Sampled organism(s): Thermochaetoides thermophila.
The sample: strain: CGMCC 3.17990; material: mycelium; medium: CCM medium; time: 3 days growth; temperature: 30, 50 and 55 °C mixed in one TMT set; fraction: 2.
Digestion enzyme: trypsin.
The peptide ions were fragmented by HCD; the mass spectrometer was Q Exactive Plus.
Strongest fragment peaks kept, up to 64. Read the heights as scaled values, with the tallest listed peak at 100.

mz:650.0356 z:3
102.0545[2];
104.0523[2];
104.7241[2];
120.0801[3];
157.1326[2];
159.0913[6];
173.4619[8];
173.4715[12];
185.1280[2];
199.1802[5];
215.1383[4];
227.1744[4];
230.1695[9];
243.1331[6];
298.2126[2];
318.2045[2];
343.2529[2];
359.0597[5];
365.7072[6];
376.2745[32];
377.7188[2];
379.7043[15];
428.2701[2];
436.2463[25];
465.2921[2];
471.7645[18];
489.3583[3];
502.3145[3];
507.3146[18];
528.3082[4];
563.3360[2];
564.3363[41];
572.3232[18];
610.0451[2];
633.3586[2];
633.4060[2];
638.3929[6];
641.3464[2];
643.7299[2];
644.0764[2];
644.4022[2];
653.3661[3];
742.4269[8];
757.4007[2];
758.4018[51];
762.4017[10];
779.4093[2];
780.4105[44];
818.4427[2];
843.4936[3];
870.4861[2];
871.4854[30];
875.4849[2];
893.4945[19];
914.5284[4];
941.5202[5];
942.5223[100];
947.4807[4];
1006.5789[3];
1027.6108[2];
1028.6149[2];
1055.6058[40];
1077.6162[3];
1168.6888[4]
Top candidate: [TMT6plex]-INDWLALLESGMK[TMT6plex]
Estimated probability: 99%
Mods: a TMT 6/10/11-plex tag on the N-terminus and a TMT 6/10/11-plex tag on K13; Monoisotopic mass: 1947.0905 Da; Intensity explained: 75%; Cleavages seen: 10 of 12; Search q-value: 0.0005; Source protein: Dynein heavy chain, cytoplasmic (CTHT_0038920, G0S3U5); Residues: 1788-1800; Order taken from the database: N2-D3, E9-S10
What each peak is: 376.2745 -> y1 | 507.3146 -> y2 | 564.3363 -> y3 | 780.4105 -> y5 | 893.4945 -> y6 | 1006.5789 -> y7 | 1077.6162 -> y8 | 343.2529 -> b1 | 572.3232 -> b3 | 758.4018 -> b4 | 871.4854 -> b5 | 942.5223 -> b6 | 1055.6058 -> b7 | 1168.6888 -> b8 | 633.3586 -> y4-H2O | 762.4017 -> y5-H2O | 875.4849 -> y6-H2O | 843.4936 -> a5 | 914.5284 -> a6 | 1027.6108 -> a7 | 157.1326 -> internal-LA-CO | 185.1280 -> internal-LA | 199.1802 -> internal-LL-CO | 215.1383 -> internal-LE-CO | 227.1744 -> internal-LL | 243.1331 -> internal-LE | 298.2126 -> internal-LAL | 102.0545 -> imm. E | 104.0523 -> imm. M | 159.0913 -> imm. W | 230.1695 -> whole tag